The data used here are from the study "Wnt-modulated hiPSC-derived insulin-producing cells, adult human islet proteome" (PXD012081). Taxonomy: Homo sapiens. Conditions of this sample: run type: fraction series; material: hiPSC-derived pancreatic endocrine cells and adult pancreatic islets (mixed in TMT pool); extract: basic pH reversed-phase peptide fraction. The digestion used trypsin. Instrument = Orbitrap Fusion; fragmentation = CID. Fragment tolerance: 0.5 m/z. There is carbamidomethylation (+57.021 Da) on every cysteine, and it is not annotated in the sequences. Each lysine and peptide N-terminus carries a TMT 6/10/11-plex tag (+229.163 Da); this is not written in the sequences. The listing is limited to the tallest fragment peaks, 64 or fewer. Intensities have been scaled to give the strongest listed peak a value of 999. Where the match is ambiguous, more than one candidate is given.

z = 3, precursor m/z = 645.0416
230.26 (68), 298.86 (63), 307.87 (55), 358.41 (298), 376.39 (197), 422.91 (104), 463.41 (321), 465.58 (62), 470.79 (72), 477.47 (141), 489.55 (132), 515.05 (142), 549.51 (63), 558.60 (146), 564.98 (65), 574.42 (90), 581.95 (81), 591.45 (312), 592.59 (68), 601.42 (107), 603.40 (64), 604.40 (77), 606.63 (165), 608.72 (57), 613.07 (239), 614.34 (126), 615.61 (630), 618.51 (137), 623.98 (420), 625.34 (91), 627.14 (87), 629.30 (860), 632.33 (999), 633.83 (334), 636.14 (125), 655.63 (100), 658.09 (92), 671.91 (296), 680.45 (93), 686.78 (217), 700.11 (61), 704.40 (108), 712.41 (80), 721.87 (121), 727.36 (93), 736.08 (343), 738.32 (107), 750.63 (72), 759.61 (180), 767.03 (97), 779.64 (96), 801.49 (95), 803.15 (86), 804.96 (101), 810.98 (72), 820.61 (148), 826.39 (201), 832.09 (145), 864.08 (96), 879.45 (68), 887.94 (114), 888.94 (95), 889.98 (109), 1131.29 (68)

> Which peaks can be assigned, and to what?
376.39 → y1
463.41 → y2
591.45 → y3
704.40 → y4
422.91 → b5^2
515.05 → b7^2
558.60 → b8^2
615.61 → b9^2
671.91 → b10^2
736.08 → b11^2
779.64 → b12^2
574.42 → y3-NH3
549.51 → b8-H2O^2
606.63 → b9-H2O^2
358.41 → b4^2 or y1-H2O
592.59 → y3+i

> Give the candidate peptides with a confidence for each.
TRIDEIASNLQSK - 99%

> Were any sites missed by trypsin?
Total missed: 1 (after R2).

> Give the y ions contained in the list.
y1, y2, y3 and y4.